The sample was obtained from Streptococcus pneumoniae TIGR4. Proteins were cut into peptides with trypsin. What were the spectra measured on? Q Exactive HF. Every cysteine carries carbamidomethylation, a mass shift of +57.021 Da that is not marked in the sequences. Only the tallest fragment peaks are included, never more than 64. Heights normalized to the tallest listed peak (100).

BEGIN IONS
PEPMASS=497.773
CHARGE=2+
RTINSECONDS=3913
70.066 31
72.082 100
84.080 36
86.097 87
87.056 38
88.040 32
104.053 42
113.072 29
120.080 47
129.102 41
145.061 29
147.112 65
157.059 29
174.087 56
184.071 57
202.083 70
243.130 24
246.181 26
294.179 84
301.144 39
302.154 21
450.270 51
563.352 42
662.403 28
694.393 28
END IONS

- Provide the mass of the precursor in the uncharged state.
  993.531 Da = 2 × (m/z − 1.00728).

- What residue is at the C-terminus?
  It is lysine (K).

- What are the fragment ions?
  147.11 (y1 +K), 294.18 (y2 +F), 450.27 (y4 +GV), 563.35 (y5 +L), 694.39 (y6 +M), 202.08 (b2 +NS), 129.10 (y1-H2O), 184.07 (b2-H2O), 87.06 (a1), 174.09 (a2), 302.15 (int(MLG)), 72.08 (imm. V), 84.08 (imm. K-NH3), 86.10 (imm. L/I), 104.05 (imm. M), 120.08 (imm. F)

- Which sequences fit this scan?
  1) NSVMLGVFK (very high)

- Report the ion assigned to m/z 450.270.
  The ion at m/z 450.270 is y4, corresponding to the last 4 residues (GVFK), charge 1+.

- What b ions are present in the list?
  b2.

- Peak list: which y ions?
  y1, y2, y4, y5 and y6.